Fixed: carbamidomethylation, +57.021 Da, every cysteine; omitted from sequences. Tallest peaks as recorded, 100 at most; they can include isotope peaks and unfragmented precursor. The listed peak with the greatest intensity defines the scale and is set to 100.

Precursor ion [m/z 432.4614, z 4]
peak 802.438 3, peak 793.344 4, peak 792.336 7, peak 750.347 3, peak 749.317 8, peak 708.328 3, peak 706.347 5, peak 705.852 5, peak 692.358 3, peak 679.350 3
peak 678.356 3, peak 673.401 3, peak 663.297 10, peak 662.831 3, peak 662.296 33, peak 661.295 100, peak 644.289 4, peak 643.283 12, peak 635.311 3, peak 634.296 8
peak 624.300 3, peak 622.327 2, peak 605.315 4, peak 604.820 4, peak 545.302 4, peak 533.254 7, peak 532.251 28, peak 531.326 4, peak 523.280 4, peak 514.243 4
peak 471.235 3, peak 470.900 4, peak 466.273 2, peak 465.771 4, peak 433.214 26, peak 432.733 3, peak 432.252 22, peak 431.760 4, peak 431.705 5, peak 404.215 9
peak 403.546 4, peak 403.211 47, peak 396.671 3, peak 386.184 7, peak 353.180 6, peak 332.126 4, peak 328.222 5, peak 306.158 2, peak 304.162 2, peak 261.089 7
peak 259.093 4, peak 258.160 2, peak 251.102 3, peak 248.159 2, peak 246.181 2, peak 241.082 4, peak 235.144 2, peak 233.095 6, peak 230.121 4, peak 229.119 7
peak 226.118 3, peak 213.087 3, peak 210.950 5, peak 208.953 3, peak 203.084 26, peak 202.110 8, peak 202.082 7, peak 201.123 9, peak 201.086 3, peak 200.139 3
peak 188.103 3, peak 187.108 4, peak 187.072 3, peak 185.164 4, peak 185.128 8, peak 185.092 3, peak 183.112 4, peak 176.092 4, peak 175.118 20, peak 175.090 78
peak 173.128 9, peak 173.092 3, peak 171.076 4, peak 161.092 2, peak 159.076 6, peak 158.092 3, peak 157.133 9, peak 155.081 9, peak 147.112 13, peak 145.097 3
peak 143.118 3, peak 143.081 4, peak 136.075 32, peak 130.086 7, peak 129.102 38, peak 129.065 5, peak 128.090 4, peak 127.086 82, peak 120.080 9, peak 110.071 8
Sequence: NTTSDYDKEKLQER
Conf.: fairly high
Could also be: none found
Modifications: none; Theoretical neutral mass: 1725.8170 Da; Precursor mass error: -0.3 ppm; Matched intensity: 11%; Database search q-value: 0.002
Labelled peaks: 136.075 (immonium Y); 175.118 (y1); 706.347 (y11 2+ M+1); 705.852 (y11 2+); 545.302 (y4); 604.820 (y9 2+); 470.900 (y11 3+); 465.771 (y7 2+); 523.280 (y8 2+); 158.092 (y1-NH3); 471.235 (y11 3+ M+1); 802.438 (y6); 673.401 (y5); 188.103 (a2); 304.162 (y2); 466.273 (y7 2+ M+1)

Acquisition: The sample: organism: human gut metagenome; material: feces (ex vivo cultured gut microbiota). Peptides were produced with trypsin as the protease. Instrument: Orbitrap Exploris 480; fragmentation: HCD.